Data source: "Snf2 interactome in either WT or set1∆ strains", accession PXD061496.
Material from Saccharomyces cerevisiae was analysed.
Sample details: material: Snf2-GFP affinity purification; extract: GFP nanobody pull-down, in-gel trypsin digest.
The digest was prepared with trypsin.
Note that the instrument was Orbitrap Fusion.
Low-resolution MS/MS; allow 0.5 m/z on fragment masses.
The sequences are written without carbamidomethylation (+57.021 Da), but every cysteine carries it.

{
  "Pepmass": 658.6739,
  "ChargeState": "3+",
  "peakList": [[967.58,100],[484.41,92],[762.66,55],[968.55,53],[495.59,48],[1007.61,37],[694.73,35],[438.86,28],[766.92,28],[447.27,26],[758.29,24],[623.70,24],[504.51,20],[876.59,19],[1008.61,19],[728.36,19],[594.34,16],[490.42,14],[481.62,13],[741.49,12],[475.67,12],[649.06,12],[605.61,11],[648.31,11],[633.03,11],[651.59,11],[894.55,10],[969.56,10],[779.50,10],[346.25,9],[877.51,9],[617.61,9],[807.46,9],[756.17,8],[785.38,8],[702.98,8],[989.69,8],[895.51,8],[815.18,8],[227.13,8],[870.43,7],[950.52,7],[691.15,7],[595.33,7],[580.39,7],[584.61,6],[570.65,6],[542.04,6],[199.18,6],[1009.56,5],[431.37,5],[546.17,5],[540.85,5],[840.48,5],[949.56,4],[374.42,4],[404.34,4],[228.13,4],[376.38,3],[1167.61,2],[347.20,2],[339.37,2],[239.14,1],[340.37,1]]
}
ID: no confident match
Measured neutral mass: 1973.000 Da